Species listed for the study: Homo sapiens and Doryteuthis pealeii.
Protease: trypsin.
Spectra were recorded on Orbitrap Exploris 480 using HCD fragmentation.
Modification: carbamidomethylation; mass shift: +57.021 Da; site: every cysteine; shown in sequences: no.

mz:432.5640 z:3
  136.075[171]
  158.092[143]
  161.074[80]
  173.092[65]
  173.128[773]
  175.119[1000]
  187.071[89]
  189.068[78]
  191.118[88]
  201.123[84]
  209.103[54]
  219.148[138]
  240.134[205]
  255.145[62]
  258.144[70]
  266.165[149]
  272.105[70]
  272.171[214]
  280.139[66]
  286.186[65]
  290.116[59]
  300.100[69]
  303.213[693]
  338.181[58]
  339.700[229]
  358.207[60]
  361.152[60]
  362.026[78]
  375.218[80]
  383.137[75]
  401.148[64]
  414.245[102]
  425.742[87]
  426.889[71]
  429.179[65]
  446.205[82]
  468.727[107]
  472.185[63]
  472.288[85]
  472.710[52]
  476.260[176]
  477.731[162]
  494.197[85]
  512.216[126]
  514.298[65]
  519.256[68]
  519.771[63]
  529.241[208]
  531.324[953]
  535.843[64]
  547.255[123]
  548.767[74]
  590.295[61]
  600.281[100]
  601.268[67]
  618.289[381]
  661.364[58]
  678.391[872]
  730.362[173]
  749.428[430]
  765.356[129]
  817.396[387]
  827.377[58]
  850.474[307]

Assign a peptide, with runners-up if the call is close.
  KEGMTAFVEKR [near certain, 99%]

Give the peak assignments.
y1-17 at 158.092; internal-GM-28 at 161.074; internal-TA at 173.092; y1 at 175.119; internal-EG at 187.071; internal-GM at 189.068; b2-18 at 240.134; b2 at 258.144; y4^2+ at 266.165; internal-GMT-18 at 272.105; y2-17 at 286.186; internal-GMT at 290.116; y2 at 303.213; y5^2+ at 339.700; internal-GMTA at 361.152; y6^2+ at 375.218; y3-18 at 414.245; y7^2+ at 425.742; precursor-17^3+ at 426.889; b4-17 at 429.179; b4 at 446.205; y4-17 at 514.298; a5 at 519.256; y9^2+ at 519.771; b5-18 at 529.241; y4 at 531.324; b5 at 547.255; a6 at 590.295; b6-18 at 600.281; b6-17 at 601.268; b6 at 618.289; y5-17 at 661.364; y5 at 678.391; y6 at 749.428; b7 at 765.356; y7 at 850.474

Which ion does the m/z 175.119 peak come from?
Ion y1 is the peak at m/z 175.119: the last residue (R), charge 1+.